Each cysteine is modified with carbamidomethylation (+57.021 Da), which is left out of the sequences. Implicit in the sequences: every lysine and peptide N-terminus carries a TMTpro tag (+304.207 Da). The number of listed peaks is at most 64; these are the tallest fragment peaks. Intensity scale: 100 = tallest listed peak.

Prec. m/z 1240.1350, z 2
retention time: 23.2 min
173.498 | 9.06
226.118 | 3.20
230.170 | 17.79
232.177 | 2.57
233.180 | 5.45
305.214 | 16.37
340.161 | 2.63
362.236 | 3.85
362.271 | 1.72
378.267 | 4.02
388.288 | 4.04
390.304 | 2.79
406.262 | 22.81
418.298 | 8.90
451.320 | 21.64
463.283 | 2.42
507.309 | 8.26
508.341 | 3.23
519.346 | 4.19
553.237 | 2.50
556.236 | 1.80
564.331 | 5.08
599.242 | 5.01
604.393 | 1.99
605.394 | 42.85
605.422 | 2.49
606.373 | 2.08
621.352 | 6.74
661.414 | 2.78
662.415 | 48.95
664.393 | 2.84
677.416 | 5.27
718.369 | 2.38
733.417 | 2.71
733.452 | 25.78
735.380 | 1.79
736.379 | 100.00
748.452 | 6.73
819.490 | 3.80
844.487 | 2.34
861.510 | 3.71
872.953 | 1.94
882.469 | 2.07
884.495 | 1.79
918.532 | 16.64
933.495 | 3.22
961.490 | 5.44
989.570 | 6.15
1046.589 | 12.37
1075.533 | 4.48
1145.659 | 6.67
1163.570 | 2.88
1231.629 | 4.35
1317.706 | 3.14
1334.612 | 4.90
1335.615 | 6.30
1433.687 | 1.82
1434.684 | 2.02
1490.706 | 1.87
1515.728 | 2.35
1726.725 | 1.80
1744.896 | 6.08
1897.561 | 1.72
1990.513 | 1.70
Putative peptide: TTGGDPQNSGDVGAGQAGPGK
Probability correct: 0.99
Chemical formula: C90[13C]14H169N27[15N]4O38
Precursor mass error: -1.7 ppm
Bond coverage: 18 of 20
Neutral mass: 2478.255 Da
Order not fixed by the main ion series: P6-Q7, G10-D11
Annotation:
226.118	int. PQ
305.214	cleaved tag
340.161	int. PQN
378.267	a1
406.262	b1
451.320	y1
507.309	b2
508.341	y2
564.331	b3
599.242	int. PQNSGD
605.394	y3
621.352	b4
662.415	y4
718.369	b5-H2O
733.452	y5
736.379	b5
844.487	y6-NH3
861.510	y6
918.532	y7
933.495	a7
961.490	b7
989.570	y8
1046.589	y9
1075.533	b8
1145.659	y10
1231.629	prec-NH3++
1317.706	y12
1334.612	b11
1335.615	b11 isotope
1433.687	b12
1434.684	b12 isotope
1490.706	b13

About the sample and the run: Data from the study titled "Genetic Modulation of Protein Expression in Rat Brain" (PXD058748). organism=Rattus norvegicus. Sample details: material: whole brain. Proteins were cut into peptides with trypsin. For these measurements the instrument was Orbitrap Fusion and fragmentation was done by HCD.